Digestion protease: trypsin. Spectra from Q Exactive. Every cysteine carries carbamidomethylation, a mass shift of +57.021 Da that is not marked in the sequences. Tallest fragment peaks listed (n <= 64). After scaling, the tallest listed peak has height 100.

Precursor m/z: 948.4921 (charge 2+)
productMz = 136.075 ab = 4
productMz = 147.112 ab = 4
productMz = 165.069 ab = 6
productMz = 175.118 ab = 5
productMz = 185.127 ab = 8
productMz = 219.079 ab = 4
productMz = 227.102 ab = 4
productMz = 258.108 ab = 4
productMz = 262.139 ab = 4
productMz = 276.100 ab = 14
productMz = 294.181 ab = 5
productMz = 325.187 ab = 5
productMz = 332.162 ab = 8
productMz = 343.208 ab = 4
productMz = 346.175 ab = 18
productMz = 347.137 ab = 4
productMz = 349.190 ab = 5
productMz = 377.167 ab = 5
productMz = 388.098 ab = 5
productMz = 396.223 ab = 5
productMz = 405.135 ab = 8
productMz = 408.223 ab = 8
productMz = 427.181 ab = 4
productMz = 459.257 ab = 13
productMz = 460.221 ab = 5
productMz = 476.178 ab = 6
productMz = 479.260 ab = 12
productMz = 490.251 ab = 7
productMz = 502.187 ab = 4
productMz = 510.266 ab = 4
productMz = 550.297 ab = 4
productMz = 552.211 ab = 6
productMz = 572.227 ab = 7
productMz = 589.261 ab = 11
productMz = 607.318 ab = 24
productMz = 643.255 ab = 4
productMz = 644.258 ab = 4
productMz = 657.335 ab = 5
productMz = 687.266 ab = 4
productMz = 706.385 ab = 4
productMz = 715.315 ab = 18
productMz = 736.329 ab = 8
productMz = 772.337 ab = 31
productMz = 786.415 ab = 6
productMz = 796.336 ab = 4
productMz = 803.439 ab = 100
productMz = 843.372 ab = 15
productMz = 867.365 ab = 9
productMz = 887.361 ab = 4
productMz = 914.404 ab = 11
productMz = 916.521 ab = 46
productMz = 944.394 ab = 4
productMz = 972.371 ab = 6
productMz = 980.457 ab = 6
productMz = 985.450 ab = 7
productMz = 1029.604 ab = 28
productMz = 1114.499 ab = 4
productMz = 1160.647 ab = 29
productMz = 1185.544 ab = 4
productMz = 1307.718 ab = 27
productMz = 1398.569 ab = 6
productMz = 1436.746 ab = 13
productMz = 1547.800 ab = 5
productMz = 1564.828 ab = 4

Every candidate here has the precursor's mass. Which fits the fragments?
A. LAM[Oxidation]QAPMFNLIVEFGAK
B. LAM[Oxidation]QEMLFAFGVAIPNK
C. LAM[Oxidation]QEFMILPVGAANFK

Which one? C, LAM[Oxidation]QEFMILPVGAANFK.

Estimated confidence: almost certain, 99%
Peak assignments: 147.112 (y1); 294.181 (y2); 408.223 (y3); 479.260 (y4); 550.297 (y5); 607.318 (y6); 706.385 (y7); 803.439 (y8); 916.521 (y9); 1029.604 (y10); 1160.647 (y11); 1307.718 (y12); 1436.746 (y13); 1564.828 (y14); 185.127 (b2); 332.162 (b3); 460.221 (b4); 589.261 (b5); 736.329 (b6); 867.365 (b7); 980.457 (b8); 786.415 (y8-NH3); 1547.800 (y14-NH3); 396.223 (b4-CH4SO); 219.079 (internal AM[Oxidation]); 258.108 (internal QE); 276.100 (internal M[Oxidation]Q); 325.187 (internal PVGA); 347.137 (internal AM[Oxidation]Q); 476.178 (internal AM[Oxidation]QE); 510.266 (internal PVGAAN); 552.211 (internal M[Oxidation]QEF)
Probable co-eluting peptide: FSFCFGPEPEAEMEAEAAAGPGPCER/3 at m/z 948.40, with 175.118 (y1); 715.315 (y6); 772.337 (y7); 843.372 (y8); 985.450 (y10); 1398.569 (b12)